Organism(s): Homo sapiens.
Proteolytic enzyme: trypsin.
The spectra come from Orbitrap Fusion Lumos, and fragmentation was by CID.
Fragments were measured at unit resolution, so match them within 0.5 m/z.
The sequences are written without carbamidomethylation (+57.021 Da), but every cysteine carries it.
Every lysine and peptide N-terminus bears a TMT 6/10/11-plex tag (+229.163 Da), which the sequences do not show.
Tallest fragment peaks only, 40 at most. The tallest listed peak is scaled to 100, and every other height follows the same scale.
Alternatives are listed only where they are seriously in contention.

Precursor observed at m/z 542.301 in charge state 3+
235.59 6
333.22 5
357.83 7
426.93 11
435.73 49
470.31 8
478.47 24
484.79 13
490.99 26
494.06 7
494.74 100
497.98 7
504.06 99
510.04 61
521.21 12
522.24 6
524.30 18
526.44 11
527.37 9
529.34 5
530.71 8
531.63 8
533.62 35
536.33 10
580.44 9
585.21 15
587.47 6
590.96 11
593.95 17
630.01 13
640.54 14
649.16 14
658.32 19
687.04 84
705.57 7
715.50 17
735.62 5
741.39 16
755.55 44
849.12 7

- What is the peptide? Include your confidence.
  - AKPDASMVGGHP, probability 85%

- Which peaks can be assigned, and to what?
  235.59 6 unassigned
333.22 5 unassigned
357.83 7 unassigned
426.93 11 y9-H2O++ or b4-H2O++
435.73 49 y9++
470.31 8 unassigned
478.47 24 unassigned
484.79 13 unassigned
490.99 26 unassigned
494.06 7 unassigned
494.74 100 unassigned
497.98 7 unassigned
504.06 99 b11+++
510.04 61 unassigned
521.21 12 unassigned
522.24 6 unassigned
524.30 18 unassigned
526.44 11 unassigned
527.37 9 unassigned
529.34 5 unassigned
530.71 8 unassigned
531.63 8 unassigned
533.62 35 unassigned
536.33 10 precursor-H2O+++
580.44 9 b7++
585.21 15 unassigned
587.47 6 unassigned
590.96 11 unassigned
593.95 17 unassigned
630.01 13 b8++
640.54 14 b2-H2O+
649.16 14 unassigned
658.32 19 b9++ or b2+
687.04 84 b10++
705.57 7 unassigned
715.50 17 unassigned
735.62 5 unassigned
741.39 16 unassigned
755.55 44 b3+ or b11++
849.12 7 unassigned

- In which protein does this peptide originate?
  Palmitoyltransferase ZDHHC18 (ZDHHC18, Q9NUE0), residues 377 to 388.

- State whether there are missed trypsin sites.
  Count: 0.